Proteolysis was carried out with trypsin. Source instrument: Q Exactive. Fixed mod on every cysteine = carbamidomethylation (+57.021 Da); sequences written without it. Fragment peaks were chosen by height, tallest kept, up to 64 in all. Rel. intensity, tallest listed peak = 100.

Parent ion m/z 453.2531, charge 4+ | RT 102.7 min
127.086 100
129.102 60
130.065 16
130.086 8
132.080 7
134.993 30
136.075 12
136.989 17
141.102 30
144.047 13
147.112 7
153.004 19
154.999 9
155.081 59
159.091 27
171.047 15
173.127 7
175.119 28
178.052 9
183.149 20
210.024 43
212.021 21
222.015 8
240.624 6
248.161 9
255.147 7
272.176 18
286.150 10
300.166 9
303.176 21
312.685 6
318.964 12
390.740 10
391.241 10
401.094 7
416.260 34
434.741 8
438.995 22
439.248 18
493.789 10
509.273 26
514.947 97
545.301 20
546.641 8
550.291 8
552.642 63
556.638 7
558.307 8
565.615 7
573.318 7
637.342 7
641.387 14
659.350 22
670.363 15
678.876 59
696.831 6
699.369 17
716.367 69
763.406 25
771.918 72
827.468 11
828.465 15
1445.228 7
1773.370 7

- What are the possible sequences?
  GPIWLRGWKGNELQR (confidence 99%)

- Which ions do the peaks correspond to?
  127.086 -> a2+ | 155.081 -> b2+ | 159.091 -> imm(W) | 175.119 -> y1+ | 286.150 -> y2-NH3+ | 300.166 -> internal KGN | 303.176 -> y2+ | 416.260 -> y3+ | 438.995 -> y14++++ | 439.248 -> y14++++ M+1 | 514.947 -> y12+++ | 545.301 -> y4+ | 552.642 -> y13+++ | 659.350 -> y5+ | 670.363 -> y11-NH3++ | 678.876 -> y11++ | 716.367 -> y6+ | 763.406 -> y12-NH3++ | 771.918 -> y12++ | 828.465 -> y13++